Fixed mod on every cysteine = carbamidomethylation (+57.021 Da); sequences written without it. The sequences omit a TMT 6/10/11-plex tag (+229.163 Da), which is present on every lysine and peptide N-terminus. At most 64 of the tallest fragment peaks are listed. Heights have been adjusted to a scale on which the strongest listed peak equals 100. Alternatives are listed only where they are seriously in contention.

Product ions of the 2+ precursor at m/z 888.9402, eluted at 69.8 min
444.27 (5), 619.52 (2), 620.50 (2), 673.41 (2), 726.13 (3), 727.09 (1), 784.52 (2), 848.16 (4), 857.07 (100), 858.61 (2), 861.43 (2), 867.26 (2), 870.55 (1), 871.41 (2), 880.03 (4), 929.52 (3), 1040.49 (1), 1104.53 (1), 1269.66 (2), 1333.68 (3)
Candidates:
1. VDQM(+15.99)EGGAAGPSASVR (60%)
Explained peaks:
444.27,b2
673.41,y7
880.03,precursor-H2O++
929.52,y11
1040.49,y12-H2O
1104.53,b9
1333.68,y14

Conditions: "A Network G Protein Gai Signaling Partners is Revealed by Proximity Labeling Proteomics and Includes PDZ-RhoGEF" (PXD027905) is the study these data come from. In terms of species, the sample is from Homo sapiens. Cleaved with trypsin. The fragmentation method was CID, and the measurements were made on Orbitrap Fusion. Expect fragment mass errors of up to 0.5 m/z.